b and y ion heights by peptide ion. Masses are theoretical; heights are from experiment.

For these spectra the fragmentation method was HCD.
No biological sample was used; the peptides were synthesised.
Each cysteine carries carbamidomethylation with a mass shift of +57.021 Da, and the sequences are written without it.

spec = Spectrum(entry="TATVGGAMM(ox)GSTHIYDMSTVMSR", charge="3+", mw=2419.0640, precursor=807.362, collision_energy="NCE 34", msms={
    173.0921: (719, "b2"),
    175.1190: (436, "y1"),
    262.1510: (91, "y2"),
    274.1397: (519, "b3"),
    373.2082: (45, "b4"),
    393.1915: (178, "y3"),
    492.2599: (81, "y4"),
    593.3076: (60, "y5"),
    670.3103: (66, "y11^2"),
    680.3396: (266, "y6"),
    720.8341: (34, "y12^2"),
    792.8609: (105, "y14^2"),
    811.3801: (524, "y7"),
    866.3786: (115, "y15^2"),
    926.4070: (364, "y8"),
    931.8988: (116, "y16^2"),
    964.9130: (110, "b19^2"),
    967.4174: (57, "y17^2"),
    995.9281: (77, "y18^2"),
    1024.4388: (408, "y19^2"),
    1073.9730: (79, "y20^2"),
    1089.4703: (999, "y9"),
    1124.4969: (45, "y21^2"),
    1202.5544: (467, "y10"),
    1339.6133: (300, "y11"),
    1440.6610: (166, "y12"),
    1527.6930: (101, "y13"),
    1584.7145: (203, "y14")
})

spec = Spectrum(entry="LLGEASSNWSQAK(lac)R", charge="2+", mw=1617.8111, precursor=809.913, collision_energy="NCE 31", msms={
    175.1190: (583, "y1"),
    227.1754: (619, "b2"),
    284.1969: (225, "b3"),
    375.2350: (256, "y2"),
    413.2395: (177, "b4"),
    446.2722: (413, "y3"),
    481.2462: (17, "y7^2"),
    484.2766: (85, "b5"),
    524.7621: (9, "y8^2"),
    568.2782: (39, "y9^2"),
    571.3086: (92, "b6"),
    574.3307: (274, "y4"),
    603.7968: (10, "y10^2"),
    661.3628: (745, "y5"),
    668.3180: (32, "y11^2"),
    696.8287: (56, "y12^2"),
    753.3708: (50, "y13^2"),
    772.3835: (38, "b8"),
    847.4421: (508, "y6"),
    958.4629: (32, "b9"),
    961.4850: (510, "y7"),
    1045.4949: (29, "b10"),
    1048.5171: (663, "y8"),
    1135.5491: (999, "y9"),
    1206.5862: (898, "y10"),
    1335.6288: (97, "y11"),
    1392.6503: (838, "y12"),
    1444.7067: (12, "b13"),
    1505.7343: (4, "y13")
})

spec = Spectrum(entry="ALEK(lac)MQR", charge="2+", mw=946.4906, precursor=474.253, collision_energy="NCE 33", msms={
    175.1190: (316, "y1"),
    185.1284: (198, "b2"),
    303.1775: (232, "y2"),
    317.6707: (26, "y4^2"),
    382.1920: (13, "y5^2"),
    434.2180: (314, "y3"),
    634.3341: (478, "y4"),
    763.3767: (999, "y5"),
    876.4608: (59, "y6")
})

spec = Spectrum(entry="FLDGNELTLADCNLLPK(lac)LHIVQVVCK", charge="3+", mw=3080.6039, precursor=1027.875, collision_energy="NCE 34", msms={
    147.1128: (727, "y1"),
    261.1598: (999, "b2"),
    376.1867: (439, "b3"),
    433.2082: (150, "b4"),
    547.2511: (184, "b5"),
    676.2937: (567, "b6"),
    789.3777: (318, "b7")
})

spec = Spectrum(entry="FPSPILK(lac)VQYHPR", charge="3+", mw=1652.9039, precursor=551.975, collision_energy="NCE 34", msms={
    175.1190: (375, "y1"),
    205.1190: (36, "y3^2"),
    245.1284: (399, "b2"),
    272.1717: (921, "y2"),
    286.6506: (52, "y4^2"),
    332.1605: (140, "b3"),
    350.6799: (37, "y5^2"),
    400.2141: (41, "y6^2"),
    409.2306: (510, "y3"),
    428.2524: (54, "b7^2"),
    500.2722: (208, "y7^2"),
    542.2973: (43, "b5"),
    556.8142: (389, "y8^2"),
    572.2939: (652, "y4"),
    613.3562: (170, "y9^2"),
    655.3813: (104, "b6"),
    661.8826: (650, "y10^2"),
    700.3525: (998, "y5"),
    705.3986: (233, "y11^2"),
    753.9250: (84, "y12^2"),
    799.4210: (999, "y6"),
    855.4974: (113, "b7"),
    999.5370: (745, "y7"),
    1112.6211: (756, "y8"),
    1225.7052: (120, "y9"),
    1322.7579: (78, "y10")
})

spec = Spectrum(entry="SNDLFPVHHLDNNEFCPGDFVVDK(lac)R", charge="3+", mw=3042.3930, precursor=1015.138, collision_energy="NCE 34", msms={
    175.1190: (175, "y1"),
    202.0822: (154, "b2"),
    317.1092: (914, "b3"),
    375.2350: (935, "y2"),
    430.1932: (239, "b4"),
    490.2620: (142, "y3"),
    552.7878: (89, "y9^2"),
    577.2617: (58, "b5"),
    589.3304: (176, "y4"),
    638.3094: (28, "b11^2"),
    688.3988: (148, "y5"),
    695.3309: (38, "b12^2"),
    752.3524: (25, "b13^2"),
    816.8737: (102, "b14^2"),
    835.4672: (358, "y6"),
    890.4079: (40, "b15^2"),
    910.4418: (35, "b8"),
    950.4942: (79, "y7"),
    1007.5156: (190, "y8"),
    1047.5006: (52, "b9"),
    1104.5684: (999, "y9"),
    1160.5847: (41, "b10"),
    1234.0765: (65, "y20^2"),
    1275.6117: (41, "b11"),
    1540.7101: (213, "y12"),
    1632.7401: (47, "b14")
})

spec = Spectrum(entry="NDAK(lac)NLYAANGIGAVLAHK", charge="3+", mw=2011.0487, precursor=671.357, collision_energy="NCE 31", msms={
    147.1128: (134, "y1"),
    230.0771: (415, "b2"),
    284.1717: (318, "y2"),
    301.1143: (230, "b3"),
    308.1403: (13, "b5^2"),
    319.7029: (16, "y6^2"),
    348.2136: (105, "y7^2"),
    355.2088: (174, "y3"),
    364.6823: (23, "b6^2"),
    404.7556: (7, "y8^2"),
    433.2664: (45, "y9^2"),
    446.2140: (110, "b7^2"),
    468.2929: (175, "y4"),
    481.7325: (51, "b8^2"),
    490.2878: (42, "y10^2"),
    501.2303: (148, "b4"),
    517.2511: (9, "b9^2"),
    561.3250: (76, "y12^2"),
    567.3613: (160, "y5"),
    574.2725: (19, "b10^2"),
    602.7833: (55, "b11^2"),
    615.2733: (233, "b5"),
    638.3984: (67, "y6"),
    642.8566: (76, "y13^2"),
    659.3253: (9, "b12^2"),
    687.8361: (11, "b13^2"),
    695.4199: (999, "y7"),
    699.3986: (42, "y14^2"),
    728.3574: (303, "b6"),
    756.4201: (66, "y15^2"),
    808.5040: (113, "y8"),
    865.5254: (216, "y9"),
    891.4207: (95, "b7"),
    891.9967: (37, "y17^2"),
    933.4789: (6, "b18^2"),
    962.4578: (45, "b8"),
    979.5684: (260, "y10"),
    1050.6055: (139, "y11"),
    1121.6426: (169, "y12"),
    1147.5378: (4, "b10"),
    1204.5593: (62, "b11"),
    1284.7059: (84, "y13"),
    1397.7899: (17, "y14"),
    1511.8329: (5, "y15")
})

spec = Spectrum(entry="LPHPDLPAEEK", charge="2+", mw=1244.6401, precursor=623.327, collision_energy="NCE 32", msms={
    147.1128: (999, "y1"),
    211.1441: (203, "b2"),
    276.1554: (301, "y2"),
    337.1870: (4, "b6^2"),
    348.2030: (670, "b3"),
    405.1980: (97, "y3"),
    449.7295: (161, "y8^2"),
    476.2351: (136, "y4"),
    518.2589: (481, "y9^2"),
    550.2745: (127, "b10^2"),
    560.2827: (119, "b5"),
    566.7853: (107, "y10^2"),
    573.2878: (250, "y5"),
    686.3719: (118, "y6"),
    801.3989: (32, "y7"),
    841.4567: (7, "b8"),
    898.4517: (730, "y8"),
    970.4993: (27, "b9"),
    1035.5105: (87, "y9")
})

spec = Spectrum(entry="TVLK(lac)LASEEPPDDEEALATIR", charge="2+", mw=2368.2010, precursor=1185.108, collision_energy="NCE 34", msms={
    175.1190: (124, "y1"),
    201.1234: (124, "b2"),
    288.2030: (30, "y2"),
    314.2074: (204, "b3"),
    389.2507: (53, "y3"),
    460.2878: (41, "y4"),
    514.3235: (155, "b4"),
    627.4076: (47, "b5"),
    644.4090: (80, "y6"),
    663.8304: (39, "y12^2"),
    773.4516: (31, "y7"),
    902.4942: (123, "y8"),
    1017.5211: (118, "y9"),
    1132.5481: (43, "y10"),
    1229.6008: (85, "y11"),
    1326.6536: (999, "y12"),
    1455.6962: (96, "y13"),
    1671.7708: (133, "y15"),
    1742.8079: (147, "y16"),
    1855.8920: (54, "y17")
})

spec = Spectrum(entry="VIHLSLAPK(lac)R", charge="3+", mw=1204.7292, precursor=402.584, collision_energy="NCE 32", msms={
    175.1190: (915, "y1"),
    213.1598: (10, "b2"),
    236.6475: (422, "y3^2"),
    272.1661: (246, "y4^2"),
    275.6710: (14, "b5^2"),
    332.2130: (15, "b6^2"),
    350.2187: (110, "b3"),
    372.2242: (4, "y6^2"),
    375.2350: (88, "y2"),
    416.2580: (15, "b8^2"),
    463.3027: (77, "b4"),
    472.2878: (999, "y3"),
    497.2956: (13, "y8^2"),
    543.3250: (506, "y4"),
    656.4090: (16, "y5"),
    663.4188: (92, "b6"),
    734.4559: (35, "b7"),
    743.4410: (18, "y6"),
    856.5251: (13, "y7")
})

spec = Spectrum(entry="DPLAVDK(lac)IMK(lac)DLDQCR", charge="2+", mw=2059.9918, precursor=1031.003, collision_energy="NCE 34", msms={
    175.1190: (287, "y1"),
    213.0870: (311, "b2"),
    326.1711: (880, "b3"),
    397.2082: (999, "b4"),
    496.2766: (286, "b5"),
    611.3035: (119, "b6"),
    811.4196: (250, "b7"),
    924.5037: (83, "b8"),
    1483.7712: (142, "b12")
})

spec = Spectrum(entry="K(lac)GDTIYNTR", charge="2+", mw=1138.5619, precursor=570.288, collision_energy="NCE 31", msms={
    175.1190: (378, "y1"),
    258.1448: (460, "b2"),
    276.1666: (220, "y2"),
    294.1554: (9, "b5^2"),
    333.6821: (4, "y5^2"),
    373.1718: (570, "b3"),
    390.2096: (298, "y3"),
    474.2195: (105, "b4"),
    553.2729: (899, "y4"),
    587.3035: (57, "b5"),
    666.3569: (514, "y5"),
    750.3668: (39, "b6"),
    767.4046: (690, "y6"),
    864.4098: (136, "b7"),
    882.4316: (593, "y7"),
    939.4531: (999, "y8")
})

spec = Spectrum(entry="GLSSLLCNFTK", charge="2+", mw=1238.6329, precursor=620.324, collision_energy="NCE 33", msms={
    147.1128: (185, "y1"),
    171.1128: (539, "b2"),
    248.1605: (209, "y2"),
    258.1448: (186, "b3"),
    345.1768: (62, "b4"),
    391.6969: (27, "y6^2"),
    395.2289: (221, "y3"),
    458.2609: (44, "b5"),
    509.2718: (252, "y4"),
    669.3025: (739, "y5"),
    782.3865: (999, "y6"),
    845.4186: (118, "b8"),
    895.4706: (314, "y7"),
    982.5026: (324, "y8"),
    1069.5347: (517, "y9")
})

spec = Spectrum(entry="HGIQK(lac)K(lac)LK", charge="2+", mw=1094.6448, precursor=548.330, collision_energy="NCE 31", msms={
    147.1128: (954, "y1"),
    195.0876: (831, "b2"),
    260.1969: (211, "y2"),
    308.1717: (175, "b3"),
    418.7349: (83, "b6^2"),
    436.2303: (129, "b4"),
    451.2895: (44, "y6^2"),
    460.3130: (192, "y3"),
    479.8002: (49, "y7^2"),
    636.3464: (343, "b5"),
    660.4291: (174, "y4"),
    788.4876: (245, "y5"),
    836.4625: (473, "b6"),
    901.5717: (249, "y6"),
    949.5466: (242, "b7"),
    958.5931: (999, "y7")
})